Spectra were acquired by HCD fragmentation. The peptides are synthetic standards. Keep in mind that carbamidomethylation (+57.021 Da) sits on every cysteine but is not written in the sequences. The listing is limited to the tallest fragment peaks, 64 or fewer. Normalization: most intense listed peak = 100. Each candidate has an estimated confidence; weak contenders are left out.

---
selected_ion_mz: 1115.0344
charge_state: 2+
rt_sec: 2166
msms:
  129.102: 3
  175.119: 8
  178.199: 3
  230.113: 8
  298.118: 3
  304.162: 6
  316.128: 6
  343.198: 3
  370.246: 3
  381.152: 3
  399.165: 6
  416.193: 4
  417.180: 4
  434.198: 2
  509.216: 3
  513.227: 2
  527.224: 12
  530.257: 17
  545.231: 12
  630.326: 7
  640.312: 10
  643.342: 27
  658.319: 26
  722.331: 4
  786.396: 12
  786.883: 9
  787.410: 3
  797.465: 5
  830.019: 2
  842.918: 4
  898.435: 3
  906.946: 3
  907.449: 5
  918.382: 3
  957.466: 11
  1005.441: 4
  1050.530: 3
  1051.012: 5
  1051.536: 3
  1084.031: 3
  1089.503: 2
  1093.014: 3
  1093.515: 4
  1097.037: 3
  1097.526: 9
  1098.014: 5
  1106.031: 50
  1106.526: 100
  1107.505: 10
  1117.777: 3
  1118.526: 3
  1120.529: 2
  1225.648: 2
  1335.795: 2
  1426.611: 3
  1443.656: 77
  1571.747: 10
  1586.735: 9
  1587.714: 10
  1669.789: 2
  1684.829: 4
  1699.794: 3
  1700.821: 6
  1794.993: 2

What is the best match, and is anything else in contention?
* EWTQLKPNNLSCDLPEER, 99%

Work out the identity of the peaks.
175.119,y1
304.162,y2
530.257,y4
643.342,y5
918.382,y7
1005.441,y8
1118.526,y9
1443.656,y12
722.331,y12^2+
1571.747,y13
1684.829,y14
842.918,y14^2+
906.946,y15^2+
957.466,y16^2+
1050.530,y17^2+
316.128,b2
417.180,b3
545.231,b4
658.319,b5
1586.735,b13
1699.794,b14
513.227,y4-NH3
1426.611,y12-NH3
898.435,y15-NH3^2+
298.118,b2-H2O
399.165,b3-H2O
527.224,b4-H2O
640.312,b5-H2O
630.326,a5
1106.031,precursor-H2O^2+
1106.526,precursor-NH3^2+
230.113,internal-TQ
343.198,internal-TQL
370.246,internal-QLK
416.193,internal-WTQ
907.449,y15^2+ iso1

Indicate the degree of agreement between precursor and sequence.
m/z (calc) = 1115.0339; error = +0.5 ppm.

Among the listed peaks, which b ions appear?
b2, b3, b4, b5, b13 and b14.

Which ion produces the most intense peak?
Peak at m/z 1106.526, assigned precursor-NH3^2+: the whole peptide after loss of ammonia.